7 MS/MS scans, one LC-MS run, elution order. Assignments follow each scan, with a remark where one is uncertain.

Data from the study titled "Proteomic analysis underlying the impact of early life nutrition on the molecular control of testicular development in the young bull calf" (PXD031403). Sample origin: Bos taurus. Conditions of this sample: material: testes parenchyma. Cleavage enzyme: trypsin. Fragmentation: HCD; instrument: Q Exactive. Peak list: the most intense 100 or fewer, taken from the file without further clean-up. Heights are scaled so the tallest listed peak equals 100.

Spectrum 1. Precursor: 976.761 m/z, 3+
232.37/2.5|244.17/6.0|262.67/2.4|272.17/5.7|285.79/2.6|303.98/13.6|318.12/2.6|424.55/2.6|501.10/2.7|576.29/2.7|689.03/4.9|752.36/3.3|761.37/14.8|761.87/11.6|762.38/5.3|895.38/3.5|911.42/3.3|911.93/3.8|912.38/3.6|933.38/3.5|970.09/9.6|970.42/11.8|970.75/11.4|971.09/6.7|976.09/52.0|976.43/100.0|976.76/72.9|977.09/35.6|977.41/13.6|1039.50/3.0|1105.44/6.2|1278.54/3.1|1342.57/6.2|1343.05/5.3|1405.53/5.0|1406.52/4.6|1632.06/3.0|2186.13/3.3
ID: KDESEGAGESDGAGDHPEPSRETGDATPK at M+2
P(correct): 0.60
Neutral mass: 2927.261 Da (M+2 peak)
Peaks accounted for:
244.17	y2
752.36	y14-H2O++
761.37	y14++
761.87	y14++ isotope
762.38	y14++ 2nd isotope
911.42	y18++
933.38	b19++
970.09	precursor-H2O+++
970.42	precursor-H2O+++ isotope
970.75	precursor-H2O+++ 2nd isotope
971.09	precursor-H2O+++ 3rd isotope
976.09	precursor+++
976.43	precursor+++ isotope
976.76	precursor+++ 2nd isotope
977.09	precursor+++ 3rd isotope
1405.53	b15

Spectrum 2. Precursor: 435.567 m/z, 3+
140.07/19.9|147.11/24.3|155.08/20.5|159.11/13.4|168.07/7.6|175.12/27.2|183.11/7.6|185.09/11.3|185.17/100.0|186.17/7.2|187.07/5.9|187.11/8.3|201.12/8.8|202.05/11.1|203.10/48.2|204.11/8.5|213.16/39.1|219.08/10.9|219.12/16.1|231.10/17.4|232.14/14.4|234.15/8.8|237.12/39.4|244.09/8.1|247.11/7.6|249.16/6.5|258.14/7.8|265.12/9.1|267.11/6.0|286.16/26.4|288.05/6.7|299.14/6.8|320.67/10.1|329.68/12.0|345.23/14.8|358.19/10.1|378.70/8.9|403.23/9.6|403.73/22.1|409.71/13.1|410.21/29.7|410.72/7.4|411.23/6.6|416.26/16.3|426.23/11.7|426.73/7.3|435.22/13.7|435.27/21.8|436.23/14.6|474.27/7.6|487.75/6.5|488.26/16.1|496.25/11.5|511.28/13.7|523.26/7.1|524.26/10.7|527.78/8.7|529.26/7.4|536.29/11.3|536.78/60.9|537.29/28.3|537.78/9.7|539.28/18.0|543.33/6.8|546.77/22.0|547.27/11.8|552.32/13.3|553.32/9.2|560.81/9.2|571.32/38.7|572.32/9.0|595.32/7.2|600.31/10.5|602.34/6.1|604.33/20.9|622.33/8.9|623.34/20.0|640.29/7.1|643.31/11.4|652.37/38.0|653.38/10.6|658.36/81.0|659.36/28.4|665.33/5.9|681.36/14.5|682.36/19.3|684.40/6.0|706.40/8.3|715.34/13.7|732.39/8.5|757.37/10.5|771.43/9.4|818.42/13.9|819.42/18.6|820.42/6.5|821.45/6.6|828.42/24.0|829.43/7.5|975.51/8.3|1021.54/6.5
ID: VITYLDHSTQK
P(correct): 0.95
Mods: none; Protein match: Cullin 4A (CUL4A, F1N3S4); Neutral mass: 1303.679 Da
Peaks accounted for:
147.11	y1
185.17	a2
186.17	a2 isotope
213.16	b2
258.14	y2-NH3
496.25	y8++
546.77	y9++
547.27	y9++ isotope
600.31	y5
715.34	y6
828.42	y7
829.43	y7 isotope

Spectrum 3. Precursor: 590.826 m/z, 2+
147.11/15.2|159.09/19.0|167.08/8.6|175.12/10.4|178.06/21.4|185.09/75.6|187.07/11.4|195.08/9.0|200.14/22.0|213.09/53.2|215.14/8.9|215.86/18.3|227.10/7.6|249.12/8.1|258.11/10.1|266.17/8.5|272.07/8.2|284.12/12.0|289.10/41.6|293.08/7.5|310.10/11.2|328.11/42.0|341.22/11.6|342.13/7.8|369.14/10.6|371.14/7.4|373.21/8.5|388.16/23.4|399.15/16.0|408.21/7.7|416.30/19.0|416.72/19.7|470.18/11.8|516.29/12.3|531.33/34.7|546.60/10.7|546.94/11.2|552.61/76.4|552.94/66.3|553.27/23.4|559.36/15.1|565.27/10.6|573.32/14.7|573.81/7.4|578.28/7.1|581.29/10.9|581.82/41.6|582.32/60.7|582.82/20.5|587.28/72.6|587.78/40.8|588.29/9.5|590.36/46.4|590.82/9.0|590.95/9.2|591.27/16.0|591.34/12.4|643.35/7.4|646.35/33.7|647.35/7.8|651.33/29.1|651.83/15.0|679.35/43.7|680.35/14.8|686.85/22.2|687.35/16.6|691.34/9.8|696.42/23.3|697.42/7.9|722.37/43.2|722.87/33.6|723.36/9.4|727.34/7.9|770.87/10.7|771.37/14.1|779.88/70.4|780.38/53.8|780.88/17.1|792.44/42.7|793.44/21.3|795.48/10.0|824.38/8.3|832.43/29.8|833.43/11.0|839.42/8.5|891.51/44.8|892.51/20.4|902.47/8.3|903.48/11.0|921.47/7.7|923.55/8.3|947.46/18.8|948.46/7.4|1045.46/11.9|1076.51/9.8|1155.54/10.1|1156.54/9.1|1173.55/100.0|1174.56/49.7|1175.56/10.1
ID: QEQVHTLLGR
P(correct): 0.90
Mods: none; Protein match: Cytoskeleton associated protein 4 (CKAP4, F1ME65); Neutral mass: 1179.637 Da
Peaks accounted for:
175.12	y1
258.11	b2
369.14	b3-NH3
559.36	y5
581.82	precursor-H2O++
582.32	precursor-NH3++
582.82	precursor-NH3++ isotope
590.82	precursor++
696.42	y6
697.42	y6 isotope
795.48	y7
923.55	y8

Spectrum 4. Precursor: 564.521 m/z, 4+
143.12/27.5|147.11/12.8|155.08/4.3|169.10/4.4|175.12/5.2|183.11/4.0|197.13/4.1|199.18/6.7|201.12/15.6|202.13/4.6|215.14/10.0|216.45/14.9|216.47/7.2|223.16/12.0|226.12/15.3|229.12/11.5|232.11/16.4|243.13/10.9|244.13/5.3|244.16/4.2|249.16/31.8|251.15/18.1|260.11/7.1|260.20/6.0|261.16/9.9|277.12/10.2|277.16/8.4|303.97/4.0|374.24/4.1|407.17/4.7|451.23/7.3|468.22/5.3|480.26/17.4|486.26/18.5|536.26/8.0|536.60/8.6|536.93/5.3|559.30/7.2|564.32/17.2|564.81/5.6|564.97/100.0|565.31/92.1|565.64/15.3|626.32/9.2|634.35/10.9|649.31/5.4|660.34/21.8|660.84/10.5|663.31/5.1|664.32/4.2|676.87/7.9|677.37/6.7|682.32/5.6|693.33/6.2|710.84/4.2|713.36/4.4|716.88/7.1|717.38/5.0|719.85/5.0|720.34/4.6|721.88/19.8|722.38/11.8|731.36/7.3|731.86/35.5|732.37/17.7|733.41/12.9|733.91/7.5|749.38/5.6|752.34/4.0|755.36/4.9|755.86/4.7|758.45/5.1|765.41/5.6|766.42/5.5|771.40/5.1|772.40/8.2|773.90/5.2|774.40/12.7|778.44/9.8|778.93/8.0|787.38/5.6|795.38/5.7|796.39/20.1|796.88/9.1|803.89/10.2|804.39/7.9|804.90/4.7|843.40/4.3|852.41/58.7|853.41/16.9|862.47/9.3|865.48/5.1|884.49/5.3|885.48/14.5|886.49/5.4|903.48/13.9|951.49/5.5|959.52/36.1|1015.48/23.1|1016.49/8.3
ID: C[Carbamidomethyl]VFELPAEN[Deamidated]DKPHDVEINK
P(correct): 0.80
Neutral mass: 2254.055 Da
Peaks accounted for:
147.11	y1
232.11	a2
244.13	y2-NH3
260.11	b2
261.16	y2
374.24	y3
407.17	b3
536.26	y14+++
536.60	y14+++ isotope
536.93	y14+++ 2nd isotope
649.31	b5
710.84	y12-H2O++
719.85	y12++
755.36	y13++
755.86	y13++ isotope
795.38	y14-NH3++
803.89	y14++
804.39	y14++ isotope
804.90	y14++ 2nd isotope
951.49	y8

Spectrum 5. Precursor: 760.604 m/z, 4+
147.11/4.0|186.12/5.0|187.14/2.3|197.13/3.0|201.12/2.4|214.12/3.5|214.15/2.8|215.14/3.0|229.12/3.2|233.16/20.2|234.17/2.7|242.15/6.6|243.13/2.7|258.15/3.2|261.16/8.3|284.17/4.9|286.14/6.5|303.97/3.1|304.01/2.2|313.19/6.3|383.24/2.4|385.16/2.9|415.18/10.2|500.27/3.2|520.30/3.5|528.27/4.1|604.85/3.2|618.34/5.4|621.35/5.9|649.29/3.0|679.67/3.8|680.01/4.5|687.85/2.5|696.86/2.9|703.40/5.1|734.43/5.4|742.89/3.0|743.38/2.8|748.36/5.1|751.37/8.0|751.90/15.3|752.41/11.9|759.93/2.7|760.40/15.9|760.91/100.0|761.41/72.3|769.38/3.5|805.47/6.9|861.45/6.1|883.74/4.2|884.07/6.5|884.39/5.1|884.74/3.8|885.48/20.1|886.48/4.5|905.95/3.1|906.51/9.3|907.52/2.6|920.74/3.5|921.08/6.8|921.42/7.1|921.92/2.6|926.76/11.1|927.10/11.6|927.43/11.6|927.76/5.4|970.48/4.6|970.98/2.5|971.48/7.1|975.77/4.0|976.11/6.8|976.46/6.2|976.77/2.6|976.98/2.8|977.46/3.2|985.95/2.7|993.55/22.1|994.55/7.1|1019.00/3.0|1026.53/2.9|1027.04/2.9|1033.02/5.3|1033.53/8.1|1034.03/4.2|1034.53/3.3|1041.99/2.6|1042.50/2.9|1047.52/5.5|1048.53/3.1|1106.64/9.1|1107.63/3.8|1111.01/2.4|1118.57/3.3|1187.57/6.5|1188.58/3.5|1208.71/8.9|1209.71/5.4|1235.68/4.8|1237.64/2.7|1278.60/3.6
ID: LFEGENEHLSSMNSYLSETYQEFRK at M+1
P(correct): 0.98
Mods: none; Protein match: IQ motif containing GTPase activating protein 2 (IQGAP2, A0AAA9TLU6); Neutral mass: 3038.387 Da (M+1 peak)
Peaks accounted for:
147.11	y1
233.16	a2
234.17	a2 isotope
261.16	b2
883.74	y22+++
926.76	y23+++
927.10	y23+++ isotope
927.43	y23+++ 2nd isotope
927.76	y23+++ 3rd isotope
971.48	y7
975.77	y24+++
976.11	y24+++ isotope
976.46	y24+++ 2nd isotope
1041.99	y17++
1187.57	y9

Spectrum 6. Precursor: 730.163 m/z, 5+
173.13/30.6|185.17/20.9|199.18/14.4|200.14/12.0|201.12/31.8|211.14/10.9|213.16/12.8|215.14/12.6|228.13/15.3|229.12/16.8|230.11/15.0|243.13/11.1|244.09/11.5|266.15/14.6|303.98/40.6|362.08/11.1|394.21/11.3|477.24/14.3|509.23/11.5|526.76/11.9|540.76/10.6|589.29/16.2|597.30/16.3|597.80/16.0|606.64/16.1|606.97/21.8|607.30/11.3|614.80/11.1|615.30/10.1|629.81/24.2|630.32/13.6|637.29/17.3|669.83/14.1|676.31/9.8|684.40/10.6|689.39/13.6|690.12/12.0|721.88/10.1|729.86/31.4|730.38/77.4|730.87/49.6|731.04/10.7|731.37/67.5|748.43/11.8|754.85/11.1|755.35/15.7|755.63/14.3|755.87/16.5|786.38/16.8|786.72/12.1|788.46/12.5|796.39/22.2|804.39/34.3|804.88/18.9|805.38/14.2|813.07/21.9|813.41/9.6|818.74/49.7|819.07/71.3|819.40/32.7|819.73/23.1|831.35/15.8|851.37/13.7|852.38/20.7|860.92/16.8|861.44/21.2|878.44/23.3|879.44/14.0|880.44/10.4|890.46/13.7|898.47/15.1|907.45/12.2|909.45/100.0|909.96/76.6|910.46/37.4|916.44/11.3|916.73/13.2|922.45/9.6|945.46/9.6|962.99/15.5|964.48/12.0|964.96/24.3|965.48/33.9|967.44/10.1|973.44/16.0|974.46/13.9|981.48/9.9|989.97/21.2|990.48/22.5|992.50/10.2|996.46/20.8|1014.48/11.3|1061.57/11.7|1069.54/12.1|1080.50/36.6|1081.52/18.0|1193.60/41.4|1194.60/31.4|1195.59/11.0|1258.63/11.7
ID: LN[Deamidated]GSEVGHWVLPPAQDQPLVEANHLLHESDTDK
P(correct): 0.80
Neutral mass: 3645.779 Da
Peaks accounted for:
201.12	a2
229.12	b2
266.15	int PPA
394.21	int PPAQ
509.23	int PPAQD
540.76	b10++
589.29	y10-NH3++
597.30	b11++
597.80	b11++ isotope
606.64	y16+++
606.97	y16+++ isotope
607.30	y16+++ 2nd isotope
637.29	int PPAQDQ
754.85	y13++
755.35	y13++ isotope
786.38	y21+++
786.72	y21+++ isotope
804.39	y14++
818.74	y22+++
819.07	y22+++ isotope
819.40	y22+++ 2nd isotope
831.35	y7
860.92	y15++
909.45	y16++
909.96	y16++ isotope
910.46	y16++ 2nd isotope
964.48	y17-H2O++
964.96	y17-NH3++
1080.50	b10
1193.60	b11
1194.60	b11 isotope
1195.59	b11 2nd isotope

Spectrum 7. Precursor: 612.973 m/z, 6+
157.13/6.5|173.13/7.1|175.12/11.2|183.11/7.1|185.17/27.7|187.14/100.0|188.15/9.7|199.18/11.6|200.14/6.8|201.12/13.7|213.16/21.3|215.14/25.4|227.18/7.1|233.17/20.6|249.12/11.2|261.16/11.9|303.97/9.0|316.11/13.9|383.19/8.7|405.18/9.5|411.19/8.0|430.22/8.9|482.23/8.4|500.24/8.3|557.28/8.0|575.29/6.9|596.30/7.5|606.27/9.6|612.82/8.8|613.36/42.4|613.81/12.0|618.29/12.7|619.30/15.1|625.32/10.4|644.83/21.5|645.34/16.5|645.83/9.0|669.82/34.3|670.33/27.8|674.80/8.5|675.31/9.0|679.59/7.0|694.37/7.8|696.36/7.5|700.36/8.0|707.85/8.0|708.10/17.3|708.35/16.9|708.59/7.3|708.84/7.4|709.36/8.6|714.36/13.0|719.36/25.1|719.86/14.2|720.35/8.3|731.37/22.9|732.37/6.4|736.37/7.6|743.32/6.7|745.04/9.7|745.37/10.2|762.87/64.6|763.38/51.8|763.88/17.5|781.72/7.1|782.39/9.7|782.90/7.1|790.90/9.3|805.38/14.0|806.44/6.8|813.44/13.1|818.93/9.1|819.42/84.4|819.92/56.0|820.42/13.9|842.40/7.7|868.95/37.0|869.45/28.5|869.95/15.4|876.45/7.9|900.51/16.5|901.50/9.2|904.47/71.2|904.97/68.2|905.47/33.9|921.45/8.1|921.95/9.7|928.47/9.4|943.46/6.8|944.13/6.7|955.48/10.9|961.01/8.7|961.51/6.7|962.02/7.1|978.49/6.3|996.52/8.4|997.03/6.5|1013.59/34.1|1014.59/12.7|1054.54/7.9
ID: FEQVNLLDSN[Deamidated]AVHHIIYDFQPHVIVHC[Carbamidomethyl]AAER
P(correct): 0.80
Competing matches: FEQVNLLDSNAVHHIIYDFQPHVIVHC[Carbamidomethyl]AAER at M+1 0.05
Neutral mass: 3671.794 Da
Peaks accounted for, taking the likeliest candidate:
175.12	y1
249.12	a2
405.18	b3
430.22	y11+++
596.30	y10++
606.27	y5
618.29	b5
644.83	y11++
645.34	y11++ isotope
700.36	y12-NH3++
714.36	b6-NH3
731.37	b6
732.37	b6 isotope
743.32	y6
782.39	y13++
782.90	y13++ isotope
842.40	y7
876.45	y22+++
921.45	y15++
921.95	y15++ isotope
955.48	y8
1054.54	y9